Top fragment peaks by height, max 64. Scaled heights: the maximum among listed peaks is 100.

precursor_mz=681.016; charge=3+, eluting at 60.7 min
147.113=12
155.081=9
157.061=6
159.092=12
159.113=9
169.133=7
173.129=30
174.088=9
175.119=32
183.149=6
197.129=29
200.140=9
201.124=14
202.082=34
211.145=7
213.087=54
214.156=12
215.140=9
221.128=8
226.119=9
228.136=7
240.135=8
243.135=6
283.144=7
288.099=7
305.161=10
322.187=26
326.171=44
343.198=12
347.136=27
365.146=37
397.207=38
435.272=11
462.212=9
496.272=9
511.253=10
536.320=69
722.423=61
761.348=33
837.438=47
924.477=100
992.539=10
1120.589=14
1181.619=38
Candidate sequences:
* NSYPDLAVGSLSDSVTIFR: 99%
PTMs: none | Formula: C90H141N23O31 | Monoisotopic mass: 2040.0164 Da | Share of listed intensity explained: 74% | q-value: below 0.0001 | Measured neutral mass: 2040.026 Da
Fragment annotation:
173.129: internal SL-CO
174.088: a2+
175.119: y1+
197.129: internal TI-H2O
201.124: internal SL
202.082: b2+
213.087: internal PD
215.140: internal TI
228.136: internal AVG
305.161: y2-NH3+
322.187: y2+
326.171: internal PDL
347.136: b3-H2O+
365.146: b3+
397.207: internal PDLA
435.272: y3+
536.320: y4+
722.423: y6+
761.348: b7+
924.477: y8+
1181.619: y11+

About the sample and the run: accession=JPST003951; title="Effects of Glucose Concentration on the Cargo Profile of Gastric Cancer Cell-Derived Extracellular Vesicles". The sample under study is from Mus musculus. The study asks how glucose availability shapes the cargo of extracellular vesicles released by gastric cancer cells. GAN-KP mouse gastric cancer cells were cultured in normal glucose, high glucose or long-term high glucose (a model of chronic diabetes), and EVs from the conditioned media were profiled by proteomics and transcriptomics. Recorded for this sample: strain: GAN-KP gastric cancer cells; material: extracellular vesicles from conditioned medium. Proteins were proteolysed with trypsin. Data were collected on Q Exactive.